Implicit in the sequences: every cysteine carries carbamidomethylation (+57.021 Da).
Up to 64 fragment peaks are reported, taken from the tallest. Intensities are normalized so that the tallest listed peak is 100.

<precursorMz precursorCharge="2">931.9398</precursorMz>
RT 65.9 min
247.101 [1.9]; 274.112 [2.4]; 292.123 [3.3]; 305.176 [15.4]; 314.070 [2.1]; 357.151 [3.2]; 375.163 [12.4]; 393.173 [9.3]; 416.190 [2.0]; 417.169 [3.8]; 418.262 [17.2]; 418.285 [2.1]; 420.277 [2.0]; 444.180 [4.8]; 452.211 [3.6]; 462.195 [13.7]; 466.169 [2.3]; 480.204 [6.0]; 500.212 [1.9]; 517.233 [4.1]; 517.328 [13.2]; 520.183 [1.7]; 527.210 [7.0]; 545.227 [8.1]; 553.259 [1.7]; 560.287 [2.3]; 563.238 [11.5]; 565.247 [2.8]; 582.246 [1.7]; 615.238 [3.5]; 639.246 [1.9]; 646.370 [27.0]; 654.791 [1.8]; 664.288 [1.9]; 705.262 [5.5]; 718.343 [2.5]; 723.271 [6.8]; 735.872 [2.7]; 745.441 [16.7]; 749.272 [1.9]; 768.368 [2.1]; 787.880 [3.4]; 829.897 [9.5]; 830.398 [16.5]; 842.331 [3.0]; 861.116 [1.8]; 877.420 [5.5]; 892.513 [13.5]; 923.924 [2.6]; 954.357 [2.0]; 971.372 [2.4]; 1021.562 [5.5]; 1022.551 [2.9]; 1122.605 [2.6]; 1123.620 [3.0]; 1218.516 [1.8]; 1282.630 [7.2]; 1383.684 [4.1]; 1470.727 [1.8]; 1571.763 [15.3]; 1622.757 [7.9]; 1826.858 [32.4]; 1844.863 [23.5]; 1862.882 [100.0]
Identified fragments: 305.18 y3 | 375.16 b4-18 | 393.17 b4 | 418.26 y4 | 452.21 a5 | 462.20 b5-18 | 480.20 b5 | 517.33 y5 | 563.24 b6-18 | 646.37 y6 | 723.27 b7-18 | 735.87 y13^2 | 745.44 y7 | 829.90 y15^2 | 830.40 y15^2 13C | 842.33 b8 | 892.51 y8 | 971.37 b9 | 1021.56 y9 | 1122.61 y10 | 1282.63 y11 | 1383.68 y12 | 1470.73 y13 | 1571.76 y14 | 1862.88 parent
Ranked matches:
  GFSTSTCTEFVEVLASK [99%]
Modifications: only the fixed ones
Elemental formula: C81H127N19O29S
Calculated mass: 1861.8768 Da
Error: -6.3 ppm
Explained intensity: 67%
Cleavages seen: 13 of 16
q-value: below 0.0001
Order not fixed by the main ion series: G1-F2, A15-K17

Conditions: Peptides were generated by digestion with trypsin.